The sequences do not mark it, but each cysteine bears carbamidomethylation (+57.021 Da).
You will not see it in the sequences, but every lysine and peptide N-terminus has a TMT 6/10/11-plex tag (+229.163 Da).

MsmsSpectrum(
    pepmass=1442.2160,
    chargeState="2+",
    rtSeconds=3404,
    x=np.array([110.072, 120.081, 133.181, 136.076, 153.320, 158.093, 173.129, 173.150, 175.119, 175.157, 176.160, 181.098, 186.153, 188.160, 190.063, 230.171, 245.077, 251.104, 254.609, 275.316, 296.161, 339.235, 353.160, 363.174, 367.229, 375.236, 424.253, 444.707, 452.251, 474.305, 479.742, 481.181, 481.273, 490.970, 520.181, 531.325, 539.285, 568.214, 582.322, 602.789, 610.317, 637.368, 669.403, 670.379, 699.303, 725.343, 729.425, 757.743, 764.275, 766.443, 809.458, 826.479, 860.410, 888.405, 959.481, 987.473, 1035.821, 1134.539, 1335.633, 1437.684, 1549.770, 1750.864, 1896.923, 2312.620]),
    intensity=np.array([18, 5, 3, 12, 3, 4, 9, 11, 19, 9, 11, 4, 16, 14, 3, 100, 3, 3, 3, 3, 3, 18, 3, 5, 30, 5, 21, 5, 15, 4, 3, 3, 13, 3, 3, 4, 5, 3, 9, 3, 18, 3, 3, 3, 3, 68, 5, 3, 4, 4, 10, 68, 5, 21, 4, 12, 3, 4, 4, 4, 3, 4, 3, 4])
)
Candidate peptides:
1) HGGEDYVFSLLTGYCEPPTGVSLR (99%)
PTMs: only the fixed ones
Formula: C126[13C]4H196N31[15N]O40S
Bond coverage: 16 of 23
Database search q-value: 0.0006
Source protein: Cytochrome c1, heme protein, mitochondrial (Cyc1, Q9D0M3)
Location: 205-228
Neutral mass: 2882.417 Da
Residues the ladder does not order: S9-L10, L11-T12, G13-E16, P18-T19, S22-L23
Ions assigned: 175.119 -> y1, 375.236 -> y3, 474.305 -> y4, 531.325 -> y5, 729.425 -> y7, 826.479 -> y8, 1335.633 -> y12, 1549.770 -> y14, 367.229 -> b1, 424.253 -> b2, 481.273 -> b3, 610.317 -> b4, 725.343 -> b5, 888.405 -> b6, 987.473 -> b7, 1134.539 -> b8, 158.093 -> y1-NH3, 809.458 -> y8-NH3, 1750.864 -> b14-H2O, 339.235 -> a1, 582.322 -> a4, 860.410 -> a6, 959.481 -> a7, 245.077 -> internal-ED, 296.161 -> internal-PPT, 452.251 -> internal-PPTGV, 539.285 -> internal-PPTGVS, 110.072 -> imm(H), 120.081 -> imm(F), 136.076 -> imm(Y), 230.171 -> intact tag

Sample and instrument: The biological source of the sample is Mus musculus. Proteome profiling of tibialis anterior muscle from wild-type C57BL/6 mice and two dystrophin-deficient Duchenne muscular dystrophy models (mdx and mdx52) at three ages, with three mice per group. Each age was analysed as one TMT10 set containing all three genotypes, then fractionated by peptide isoelectric focusing. Conditions of this sample: strain: C57BL/6 background; material: tibialis anterior muscle; health: mixed: healthy and Duchenne muscular dystrophy models; time: 80 weeks of age; multiplexed genotypes: wild type, mdx, mdx52 (3 mice each); fraction: IEF fraction 56. Digestion protease: trypsin. Measured on Q Exactive (HCD).